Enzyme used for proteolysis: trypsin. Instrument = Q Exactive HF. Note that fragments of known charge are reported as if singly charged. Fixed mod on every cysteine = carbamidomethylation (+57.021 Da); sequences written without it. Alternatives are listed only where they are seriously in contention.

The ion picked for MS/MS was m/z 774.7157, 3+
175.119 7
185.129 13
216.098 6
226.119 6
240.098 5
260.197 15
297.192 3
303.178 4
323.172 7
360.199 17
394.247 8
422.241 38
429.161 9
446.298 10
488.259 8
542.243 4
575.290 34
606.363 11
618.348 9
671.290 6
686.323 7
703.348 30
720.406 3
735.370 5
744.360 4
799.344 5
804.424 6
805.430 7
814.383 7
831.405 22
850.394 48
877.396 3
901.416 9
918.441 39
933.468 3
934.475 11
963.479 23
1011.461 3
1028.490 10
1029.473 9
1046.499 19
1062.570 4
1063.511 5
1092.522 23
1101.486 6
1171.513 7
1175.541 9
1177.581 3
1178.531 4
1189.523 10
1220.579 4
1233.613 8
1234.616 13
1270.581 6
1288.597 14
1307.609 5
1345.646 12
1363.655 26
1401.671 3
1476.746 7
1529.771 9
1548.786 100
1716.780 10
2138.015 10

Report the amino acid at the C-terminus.
The residue is arginine (R).

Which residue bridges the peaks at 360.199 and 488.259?
The match is glutamine (Q): gap 128.060, residue mass 128.059.

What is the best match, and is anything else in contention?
{"ALPPGAVPSEDLEQSQQSQGGAR": "secure"}

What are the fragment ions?
y1+: 175.119
y3+: 303.178
y4+: 360.199
y5+: 488.259
y6+: 575.290
y7+: 703.348
y8+: 831.405
y9+: 918.441
y10+: 1046.499
y11+: 1175.541
y16+: 1716.780
y21+: 2138.015
b2+: 185.129
b7+: 606.363
y7-NH3+: 686.323
y8-NH3+: 814.383
y9-NH3+: 901.416
y10-H2O+: 1028.490
y10-NH3+: 1029.473
QS internal: 216.098
PGA internal: 226.119
PPGA internal: 323.172
PPGAV internal: 422.241
PSED internal: 429.161
PSEDL internal: 542.243
PSEDLE internal: 671.290

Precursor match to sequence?
Error +0.2 ppm vs. calculated m/z 774.7155.

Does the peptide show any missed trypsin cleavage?
Missed sites: 0.

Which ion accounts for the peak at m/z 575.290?
Ion y6+ is the peak at m/z 575.290: the last 6 residues (SQGGAR), charge 1+.